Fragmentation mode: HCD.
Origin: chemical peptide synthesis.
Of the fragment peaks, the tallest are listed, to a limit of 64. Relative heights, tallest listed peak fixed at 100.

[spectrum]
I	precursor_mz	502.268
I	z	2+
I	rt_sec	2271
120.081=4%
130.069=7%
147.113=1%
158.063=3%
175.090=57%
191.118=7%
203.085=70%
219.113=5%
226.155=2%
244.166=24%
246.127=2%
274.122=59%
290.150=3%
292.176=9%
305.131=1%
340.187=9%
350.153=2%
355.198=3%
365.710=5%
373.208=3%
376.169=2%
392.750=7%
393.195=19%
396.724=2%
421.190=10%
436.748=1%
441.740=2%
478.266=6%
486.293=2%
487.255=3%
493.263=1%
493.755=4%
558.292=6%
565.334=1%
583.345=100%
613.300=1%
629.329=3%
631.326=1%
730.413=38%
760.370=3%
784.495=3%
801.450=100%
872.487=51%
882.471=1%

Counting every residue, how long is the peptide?
A total of 9 residues.

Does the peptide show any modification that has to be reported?
No modification to report.

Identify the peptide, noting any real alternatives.
1. MAAFPLEPK (firm)

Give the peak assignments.
y5+ (583.35); y7+ (801.45); b2+ (203.09); b3+ (274.12); a2+ (175.09); y8+ (872.49); y6+ (730.41); y2+ (244.17); a4+ (393.20); b4+ (421.19); y5++ (292.18); internal PLE (340.19); internal AF-CO (191.12); internal AF (219.11); y6++ (365.71); p-NH3++ (493.76); F immonium (120.08); internal AAF (290.15); internal FPLE (487.26); y3-H2O+ (355.20); y3+ (373.21); b7+ (760.37); y4+ (486.29); y2-H2O+ (226.16); a3+ (246.13); y8++ (436.75); p-H2O++ (493.26); b6+ (631.33); y5-H2O+ (565.33); y1+ (147.11)

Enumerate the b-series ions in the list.
b2, b3, b4, b6 and b7.

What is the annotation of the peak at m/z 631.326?
That's b6+ at m/z 631.326, in other words the first 6 residues (MAAFPL), charge 1+.

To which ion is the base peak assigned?
At m/z 583.345 the ion is y5+, which denotes the last 5 residues (PLEPK), charge 1+.